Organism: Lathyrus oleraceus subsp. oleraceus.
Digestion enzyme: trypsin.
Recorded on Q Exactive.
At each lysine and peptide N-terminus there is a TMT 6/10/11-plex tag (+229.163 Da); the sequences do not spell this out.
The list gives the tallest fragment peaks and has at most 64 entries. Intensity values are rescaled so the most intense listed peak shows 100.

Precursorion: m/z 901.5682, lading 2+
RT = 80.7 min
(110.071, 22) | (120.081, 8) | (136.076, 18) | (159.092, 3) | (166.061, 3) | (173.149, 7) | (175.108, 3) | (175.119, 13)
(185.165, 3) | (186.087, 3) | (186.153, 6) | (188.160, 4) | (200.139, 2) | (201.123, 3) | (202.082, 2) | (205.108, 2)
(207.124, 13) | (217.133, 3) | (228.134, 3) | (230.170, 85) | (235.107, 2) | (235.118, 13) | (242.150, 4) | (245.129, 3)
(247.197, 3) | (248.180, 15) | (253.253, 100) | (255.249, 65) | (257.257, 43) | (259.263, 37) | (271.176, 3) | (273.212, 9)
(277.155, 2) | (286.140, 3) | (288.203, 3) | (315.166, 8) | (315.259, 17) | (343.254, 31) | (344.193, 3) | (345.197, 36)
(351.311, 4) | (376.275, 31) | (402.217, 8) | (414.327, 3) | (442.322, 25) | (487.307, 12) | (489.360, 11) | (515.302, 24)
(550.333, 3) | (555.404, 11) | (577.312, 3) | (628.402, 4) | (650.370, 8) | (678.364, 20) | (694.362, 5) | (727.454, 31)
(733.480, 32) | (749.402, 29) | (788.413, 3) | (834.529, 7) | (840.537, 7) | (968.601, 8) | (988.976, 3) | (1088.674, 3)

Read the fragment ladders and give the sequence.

In neutral form, the 2+ precursor at m/z 901.5682 has a mass of 1801.122 Da.

Reading from the C-terminal end, the y series starts at water plus a proton (19.018):
y1 376.275: +357.257 = K(+229.16)
y2 489.360: +113.085 = L/I
y4 733.480: +244.120 = possibly F + P, or L/I + M
y5 834.529: +101.049 = T
Going from the last y ion to the whole peptide (MH+): 967.60 = a gap (residues unknown)

b fragments, read from the N-terminus, starting with one proton (1.007):
b1 343.254: +342.247 = L/I with the terminal +229.16
b2 442.322: +99.068 = V
b3 555.404: +113.082 = L/I
b5 727.454: +172.050 = possibly D + G
b6 840.537: +113.083 = L/I
b7 968.601: +128.064 = Q

Combined: LVL[172.050]LQT[244.120]LK. These steps give only the mass of each gap. L is written for L/I.

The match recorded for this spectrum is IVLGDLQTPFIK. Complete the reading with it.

172.050 Da is GD, whose residues add up to 172.048.
244.120 Da is PF, whose residues add up to 244.121.
The peptide's calculated mass is 1801.112 Da.

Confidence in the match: firm
Fragment annotation: 376.275 = y1, 489.360 = y2, 733.480 = y4, 834.529 = y5, 343.254 = b1, 442.322 = b2, 555.404 = b3, 727.454 = b5, 840.537 = b6, 968.601 = b7, 315.259 = a1, 414.327 = a2, 286.140 = internal LGD, 120.081 = immonium F, 230.170 = whole tag